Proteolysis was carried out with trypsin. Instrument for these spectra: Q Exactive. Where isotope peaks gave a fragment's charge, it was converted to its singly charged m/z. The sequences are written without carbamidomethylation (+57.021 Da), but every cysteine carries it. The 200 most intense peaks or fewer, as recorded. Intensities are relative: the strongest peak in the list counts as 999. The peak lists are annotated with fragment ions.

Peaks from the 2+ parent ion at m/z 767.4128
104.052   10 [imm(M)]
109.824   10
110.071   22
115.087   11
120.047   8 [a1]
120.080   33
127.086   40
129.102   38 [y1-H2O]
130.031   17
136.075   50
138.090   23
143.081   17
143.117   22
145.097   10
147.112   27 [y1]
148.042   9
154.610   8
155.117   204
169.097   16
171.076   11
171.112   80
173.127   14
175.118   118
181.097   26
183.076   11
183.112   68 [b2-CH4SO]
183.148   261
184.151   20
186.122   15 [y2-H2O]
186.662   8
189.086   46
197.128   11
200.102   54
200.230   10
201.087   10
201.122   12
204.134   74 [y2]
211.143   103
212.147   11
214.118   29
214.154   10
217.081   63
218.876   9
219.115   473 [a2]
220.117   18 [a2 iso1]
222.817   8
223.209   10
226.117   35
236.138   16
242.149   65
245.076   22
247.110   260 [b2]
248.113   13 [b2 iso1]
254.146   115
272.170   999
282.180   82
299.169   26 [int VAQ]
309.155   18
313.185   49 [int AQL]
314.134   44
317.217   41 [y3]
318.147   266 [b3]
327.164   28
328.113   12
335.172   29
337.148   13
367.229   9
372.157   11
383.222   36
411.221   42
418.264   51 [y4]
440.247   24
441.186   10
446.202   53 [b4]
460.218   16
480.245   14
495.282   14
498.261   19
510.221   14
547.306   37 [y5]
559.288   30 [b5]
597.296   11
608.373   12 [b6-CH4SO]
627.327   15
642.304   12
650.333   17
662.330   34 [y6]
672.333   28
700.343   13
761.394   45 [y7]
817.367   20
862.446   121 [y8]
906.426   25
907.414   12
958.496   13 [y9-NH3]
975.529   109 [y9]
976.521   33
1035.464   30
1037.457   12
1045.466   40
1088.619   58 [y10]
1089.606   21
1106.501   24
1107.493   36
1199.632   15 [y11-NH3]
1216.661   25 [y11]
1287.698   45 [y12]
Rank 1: M[Oxidation]VAQLLTVDETLGK
Reliability: near certain, 99%
Modifications: oxidation on M1 | Elemental formula: C66H116N16O23S | Theoretical neutral mass: 1532.8120 Da | Share of listed intensity explained: 37% | Cleavages seen: 12 of 13 | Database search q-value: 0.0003 | Precursor neutral mass: 1532.811 Da | Stretches of unproven order: M1-V2